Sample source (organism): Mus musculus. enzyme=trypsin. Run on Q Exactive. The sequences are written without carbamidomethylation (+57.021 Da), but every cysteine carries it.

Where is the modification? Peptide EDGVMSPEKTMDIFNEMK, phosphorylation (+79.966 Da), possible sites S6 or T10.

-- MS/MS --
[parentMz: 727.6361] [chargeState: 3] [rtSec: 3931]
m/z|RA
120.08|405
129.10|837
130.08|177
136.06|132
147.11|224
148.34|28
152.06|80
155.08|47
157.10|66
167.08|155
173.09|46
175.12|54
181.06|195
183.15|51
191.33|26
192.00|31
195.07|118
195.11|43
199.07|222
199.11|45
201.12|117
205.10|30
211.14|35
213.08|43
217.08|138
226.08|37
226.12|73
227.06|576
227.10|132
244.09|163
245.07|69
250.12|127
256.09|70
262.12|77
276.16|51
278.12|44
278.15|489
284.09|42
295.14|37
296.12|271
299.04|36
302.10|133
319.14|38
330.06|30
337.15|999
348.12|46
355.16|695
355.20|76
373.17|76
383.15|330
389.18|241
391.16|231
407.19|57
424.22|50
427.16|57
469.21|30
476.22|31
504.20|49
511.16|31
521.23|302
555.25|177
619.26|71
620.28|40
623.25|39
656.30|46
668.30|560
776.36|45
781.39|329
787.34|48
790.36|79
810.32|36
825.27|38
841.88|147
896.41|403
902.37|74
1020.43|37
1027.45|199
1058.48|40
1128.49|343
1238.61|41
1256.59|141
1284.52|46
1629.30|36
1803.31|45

S6, not T10, is consistent with y9 at 1128.49 and y10 at 1256.59. Position of the modification: S6. Written out: EDGVMS[Phospho]PEKTMDIFNEMK.

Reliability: very strong, 99%
Fragment assignments: 120.08 is imm(F), 129.10 is y1-H2O, 130.08 is y1-NH3, 147.11 is y1, 157.10 is internal GV, 199.11 is internal PE-CO, 217.08 is a2, 226.08 is internal NE-H2O, 227.06 is b2-H2O, 227.10 is internal PE, 244.09 is internal NE, 245.07 is b2, 262.12 is internal FN, 278.15 is y2, 284.09 is b3-H2O, 299.04 is internal MS[Phospho], 302.10 is b3, 348.12 is internal TMD, 355.20 is internal PEK, 383.15 is b4-H2O, 389.18 is y3-H2O, 391.16 is internal FNE, 407.19 is y3, 504.20 is y4-NH3, 521.23 is y4, 620.28 is y10-NH3^2, 668.30 is y5, 776.36 is y13-H3PO4^2, 781.39 is y6, 896.41 is y7, 1027.45 is y8, 1128.49 is y9, 1256.59 is y10